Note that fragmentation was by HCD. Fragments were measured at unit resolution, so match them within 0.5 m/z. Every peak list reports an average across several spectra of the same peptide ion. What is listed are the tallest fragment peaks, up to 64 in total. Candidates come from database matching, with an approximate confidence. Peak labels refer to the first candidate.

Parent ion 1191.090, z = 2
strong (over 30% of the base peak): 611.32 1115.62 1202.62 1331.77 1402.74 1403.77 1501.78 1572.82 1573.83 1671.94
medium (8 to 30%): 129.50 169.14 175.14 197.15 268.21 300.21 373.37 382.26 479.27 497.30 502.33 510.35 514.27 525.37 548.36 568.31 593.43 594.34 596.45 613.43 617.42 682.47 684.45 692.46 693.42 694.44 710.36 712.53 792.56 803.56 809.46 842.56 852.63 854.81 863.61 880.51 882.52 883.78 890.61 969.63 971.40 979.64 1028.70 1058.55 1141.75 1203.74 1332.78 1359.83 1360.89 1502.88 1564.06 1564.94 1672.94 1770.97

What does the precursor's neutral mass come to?
Take the m/z, subtract 1.00728, multiply what remains by 2, and you get 2380.165 Da.

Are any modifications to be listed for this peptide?
None.

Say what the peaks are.
175.14 = y1, 373.37 = y3, 502.33 = y4, 617.42 = y5, 803.56 = y6, 890.61 = y7, 1058.55 = y9, 1115.62 = y10, 1202.62 = y11, 1331.77 = y12, 1402.74 = y13, 1501.78 = y14, 1572.82 = y15, 1671.94 = y16, 1770.97 = y17, 197.15 = b2, 268.21 = b3, 382.26 = b4, 611.32 = b7, 710.36 = b8, 809.46 = b9, 880.51 = b10, 979.64 = b11, 479.27 = b6-NH3, 594.34 = b7-NH3, 692.46 = b8-H2O, 693.42 = b8-NH3, 792.56 = b9-NH3, 863.61 = b10-NH3, 169.14 = a2, 682.47 = a8, 694.44 = b8-NH3 13C, 1203.74 = y11 13C, 1332.78 = y12 13C, 1403.77 = y13 13C, 1502.88 = y14 13C, 1573.83 = y15 13C, 1672.94 = y16 13C

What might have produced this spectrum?
PVANGGDVVAVAESGPASWDEVVR (very strong, 98%)